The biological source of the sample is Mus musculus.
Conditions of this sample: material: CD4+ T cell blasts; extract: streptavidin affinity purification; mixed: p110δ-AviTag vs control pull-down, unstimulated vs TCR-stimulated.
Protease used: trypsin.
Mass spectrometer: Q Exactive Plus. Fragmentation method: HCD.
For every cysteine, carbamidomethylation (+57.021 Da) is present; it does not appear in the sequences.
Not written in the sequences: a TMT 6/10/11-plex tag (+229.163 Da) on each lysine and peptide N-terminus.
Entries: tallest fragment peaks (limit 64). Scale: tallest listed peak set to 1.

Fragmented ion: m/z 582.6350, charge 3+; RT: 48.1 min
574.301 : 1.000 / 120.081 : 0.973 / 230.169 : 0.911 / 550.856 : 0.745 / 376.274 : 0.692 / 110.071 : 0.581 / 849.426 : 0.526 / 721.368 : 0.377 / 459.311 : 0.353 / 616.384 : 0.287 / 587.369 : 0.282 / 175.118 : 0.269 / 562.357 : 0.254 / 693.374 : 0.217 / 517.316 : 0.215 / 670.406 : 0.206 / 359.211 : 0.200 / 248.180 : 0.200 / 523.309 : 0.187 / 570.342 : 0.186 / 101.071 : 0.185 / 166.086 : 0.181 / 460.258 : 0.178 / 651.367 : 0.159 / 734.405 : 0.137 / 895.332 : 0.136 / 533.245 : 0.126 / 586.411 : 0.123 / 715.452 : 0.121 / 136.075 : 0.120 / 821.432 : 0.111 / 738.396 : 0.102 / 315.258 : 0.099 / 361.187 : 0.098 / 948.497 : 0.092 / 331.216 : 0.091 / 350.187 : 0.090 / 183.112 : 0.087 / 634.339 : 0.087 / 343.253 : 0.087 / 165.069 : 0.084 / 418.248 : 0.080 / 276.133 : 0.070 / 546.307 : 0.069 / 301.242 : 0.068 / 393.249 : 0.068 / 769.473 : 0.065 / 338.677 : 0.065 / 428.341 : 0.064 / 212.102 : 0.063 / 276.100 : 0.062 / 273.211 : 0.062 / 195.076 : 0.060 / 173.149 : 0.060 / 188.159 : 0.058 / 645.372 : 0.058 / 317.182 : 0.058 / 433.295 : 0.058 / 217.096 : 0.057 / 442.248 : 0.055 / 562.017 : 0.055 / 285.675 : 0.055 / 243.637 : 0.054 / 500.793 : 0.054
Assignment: ETNFQVM(ox)QM(ox)K
Match confidence: 99%
Lower-ranked matches: none in contention
Calculated monoisotopic mass: 1744.8894 Da; Intensity explained: 55%; Cleavages seen: 9 of 9; Protein: Cytoskeleton-associated protein 5 (Ckap5, A2AGT5); Residues: 652-661; Precursor neutral mass: 1744.883 Da
Identified fragments:
m/z 101.071: immonium Q
m/z 120.081: immonium F
m/z 230.169: intact tag
m/z 331.216: a1
m/z 359.211: b1
m/z 376.274: y1
m/z 442.248: b2-H2O
m/z 459.311: y2-CH4SO
m/z 460.258: b2
m/z 523.309: y2
m/z 546.307: a3
m/z 574.301: b3
m/z 587.369: y3-CH4SO
m/z 634.339: y3-NH3
m/z 651.367: y3
m/z 693.374: a4
m/z 721.368: b4
m/z 734.405: y4-CH4SO
m/z 821.432: a5
m/z 849.426: b5
m/z 948.497: b6